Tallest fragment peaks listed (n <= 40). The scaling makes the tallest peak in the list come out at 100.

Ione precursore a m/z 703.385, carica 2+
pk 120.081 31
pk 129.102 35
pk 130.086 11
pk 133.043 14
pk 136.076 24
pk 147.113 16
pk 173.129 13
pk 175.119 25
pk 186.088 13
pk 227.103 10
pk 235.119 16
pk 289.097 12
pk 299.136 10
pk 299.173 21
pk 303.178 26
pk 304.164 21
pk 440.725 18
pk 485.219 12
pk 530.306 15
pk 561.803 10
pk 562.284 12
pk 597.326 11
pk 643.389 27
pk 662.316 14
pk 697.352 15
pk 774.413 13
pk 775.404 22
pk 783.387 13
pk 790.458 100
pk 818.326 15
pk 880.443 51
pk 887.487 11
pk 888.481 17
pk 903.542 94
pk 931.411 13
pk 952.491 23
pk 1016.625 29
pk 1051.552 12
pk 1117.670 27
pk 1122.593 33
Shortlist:
- AGC(+57.02)TLIFLNQIR [99%]
Chemical formula: C62H104N18O17S | Theoretical neutral mass: 1404.7548 Da | Bonds covered: 7 of 11 | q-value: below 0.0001 | Source protein: DNA repair protein recA homolog 1, chloroplastic (KIW84_044152, A0A9D5AV20) | Neutral mass: 1404.755 Da
Fragment assignments: 790.458 is y6; 903.542 is y7; 120.081 is immonium F; 1016.625 is y8; 1117.670 is y9; 643.389 is y5; 175.119 is y1; 530.306 is y4; 133.043 is immonium C(cam); 485.219 is b5-H2O; 289.097 is b3

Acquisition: Species: Lathyrus oleraceus. The sample: material: chloroplast membrane fraction; extract: sucrose gradient membrane fraction, in-gel tryptic digest. The sample was digested using trypsin. Note that the instrument was Orbitrap Eclipse.